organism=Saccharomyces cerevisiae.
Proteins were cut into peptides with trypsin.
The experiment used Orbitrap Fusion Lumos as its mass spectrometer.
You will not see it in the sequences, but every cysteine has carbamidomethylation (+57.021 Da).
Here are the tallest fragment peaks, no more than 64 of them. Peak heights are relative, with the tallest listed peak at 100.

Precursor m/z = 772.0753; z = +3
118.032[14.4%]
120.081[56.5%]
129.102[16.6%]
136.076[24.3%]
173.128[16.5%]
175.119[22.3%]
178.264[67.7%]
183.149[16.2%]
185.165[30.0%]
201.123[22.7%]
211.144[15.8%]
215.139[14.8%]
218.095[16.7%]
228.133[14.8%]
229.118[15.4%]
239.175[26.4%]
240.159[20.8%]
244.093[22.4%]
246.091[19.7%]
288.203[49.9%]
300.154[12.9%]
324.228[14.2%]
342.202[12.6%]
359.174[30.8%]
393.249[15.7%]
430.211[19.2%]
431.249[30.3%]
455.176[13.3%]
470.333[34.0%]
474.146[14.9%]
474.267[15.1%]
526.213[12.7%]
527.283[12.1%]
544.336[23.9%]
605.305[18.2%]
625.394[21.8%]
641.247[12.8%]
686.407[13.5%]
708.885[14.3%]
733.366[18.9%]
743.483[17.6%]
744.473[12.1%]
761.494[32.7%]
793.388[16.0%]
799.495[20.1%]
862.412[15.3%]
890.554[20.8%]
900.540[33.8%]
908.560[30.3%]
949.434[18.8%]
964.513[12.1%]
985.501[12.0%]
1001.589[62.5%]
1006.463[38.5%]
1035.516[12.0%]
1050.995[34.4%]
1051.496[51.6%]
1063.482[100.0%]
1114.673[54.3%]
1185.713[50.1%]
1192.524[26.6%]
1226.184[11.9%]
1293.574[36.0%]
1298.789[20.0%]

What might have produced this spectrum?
{"QPVIPILFLTEGGSEQMADLR": "almost certain, 99%"}

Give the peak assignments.
120.081 → imm(F)
175.119 → y1
244.093 → int EGG
288.203 → y2
300.154 → int ADL
324.228 → int IPI
474.267 → y4
605.305 → y5
733.366 → y6
743.483 → b7-H2O
761.494 → b7
862.412 → y7
890.554 → b8-H2O
908.560 → b8
949.434 → y8
1006.463 → y9
1063.482 → y10
1192.524 → y11
1293.574 → y12

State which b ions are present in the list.
b7 and b8.

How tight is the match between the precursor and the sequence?
The m/z should be 772.0752 in theory, so the error is +0.1 ppm.

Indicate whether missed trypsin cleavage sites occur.
No site was missed.